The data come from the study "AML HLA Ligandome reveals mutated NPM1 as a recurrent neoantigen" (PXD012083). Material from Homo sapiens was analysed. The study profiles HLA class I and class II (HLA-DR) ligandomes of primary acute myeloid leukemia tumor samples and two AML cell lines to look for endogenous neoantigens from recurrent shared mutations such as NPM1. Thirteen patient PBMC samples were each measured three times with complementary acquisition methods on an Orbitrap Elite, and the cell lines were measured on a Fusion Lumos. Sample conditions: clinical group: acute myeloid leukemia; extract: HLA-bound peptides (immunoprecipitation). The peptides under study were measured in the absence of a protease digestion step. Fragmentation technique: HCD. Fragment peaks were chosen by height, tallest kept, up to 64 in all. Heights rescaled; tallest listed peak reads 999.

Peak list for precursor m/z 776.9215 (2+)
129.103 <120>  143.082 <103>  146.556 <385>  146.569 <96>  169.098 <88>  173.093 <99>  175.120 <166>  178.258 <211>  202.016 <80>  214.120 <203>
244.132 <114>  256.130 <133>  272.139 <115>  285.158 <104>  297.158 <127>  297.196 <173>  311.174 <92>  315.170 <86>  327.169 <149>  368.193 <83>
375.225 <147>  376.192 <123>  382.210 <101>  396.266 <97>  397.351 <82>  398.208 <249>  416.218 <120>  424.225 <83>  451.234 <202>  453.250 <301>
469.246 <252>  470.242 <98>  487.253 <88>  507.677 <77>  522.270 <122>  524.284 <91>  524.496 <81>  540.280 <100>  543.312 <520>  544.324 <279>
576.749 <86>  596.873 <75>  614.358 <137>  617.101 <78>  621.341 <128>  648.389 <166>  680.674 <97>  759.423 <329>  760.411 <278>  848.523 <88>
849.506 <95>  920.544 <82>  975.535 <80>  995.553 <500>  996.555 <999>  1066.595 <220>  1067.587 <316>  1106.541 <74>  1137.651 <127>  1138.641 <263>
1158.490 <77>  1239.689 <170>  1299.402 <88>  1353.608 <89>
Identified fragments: 375.225 y3 +KVE, 543.312 y5 +PA, 614.358 y6 +A, 995.553 y11, 1066.595 y12 +A, 143.082 b2 +AA, 214.120 b3 +A, 315.170 b4 +T, 416.218 b5 +T, 487.253 b6 +A, 297.158 b4-18, 398.208 b5-18, 469.246 b6-18, 540.280 b7-18, 244.132 internal AAT, 285.158 internal AAAA, 311.174 internal AAPA, 382.210 internal PAAAA, 453.250 internal PAAAAA
Call: AAATTAAPAAAAAPAKVE
Match probability: 99%
Close rivals: n/a
Modified residues: none; Theoretical neutral mass: 1551.8257 Da; Precursor error: +1.8 ppm; Share of listed intensity explained: 34%; Bonds covered: 9 of 17; From protein: Large ribosomal subunit protein uL10 (RPLP0, P05388); Organism: Homo sapiens; Observed mass: 1551.828 Da